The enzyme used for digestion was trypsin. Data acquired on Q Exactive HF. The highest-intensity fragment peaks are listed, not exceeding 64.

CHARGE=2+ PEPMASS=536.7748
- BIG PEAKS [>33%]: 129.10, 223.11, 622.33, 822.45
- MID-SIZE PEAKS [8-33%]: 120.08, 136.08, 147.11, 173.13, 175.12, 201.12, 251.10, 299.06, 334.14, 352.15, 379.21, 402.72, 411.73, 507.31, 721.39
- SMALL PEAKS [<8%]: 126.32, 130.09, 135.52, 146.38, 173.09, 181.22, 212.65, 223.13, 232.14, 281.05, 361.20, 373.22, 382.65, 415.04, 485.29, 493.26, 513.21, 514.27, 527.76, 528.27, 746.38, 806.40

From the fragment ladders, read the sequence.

The precursor sits at m/z 536.7748 with charge 2+, so the neutral mass is 1071.535 Da.

y ladder from the C-terminus, baseline water + proton = 19.018:
y1 175.12: +156.10 = R
y2 232.14: +57.02 = G
y3 379.21: +147.07 = F
y4 507.31: +128.10 = K
y5 622.33: +115.02 = D
y6 721.39: +99.06 = V
y7 822.45: +101.06 = T
Taking the last y ion from MH+ leaves 250.09 = a gap consistent with S + Y

b ions: N-terminus first, starting mass one proton (1.007):
b2 251.10: +250.09 = a gap consistent with S + Y
b3 352.15: +101.05 = T

Sequence with mass gaps: <gap 250.09>TVDKFGR.

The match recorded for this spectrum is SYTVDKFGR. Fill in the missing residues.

SY weighs 250.095, for the gap of 250.09.
Calculated mass 1071.535 Da; observed 1071.535 Da.

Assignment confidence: secure
Explained peaks: 120.08 is Imm-F; 136.08 is Imm-Y; 173.13 is int TV-CO; 175.12 is y1; 201.12 is int TV; 223.11 is a2; 232.14 is y2; 251.10 is b2; 334.14 is b3-H2O; 352.15 is b3; 361.20 is y6++; 379.21 is y3; 402.72 is y7-H2O++; 411.73 is y7++; 493.26 is y8++; 507.31 is y4; 622.33 is y5; 721.39 is y6; 822.45 is y7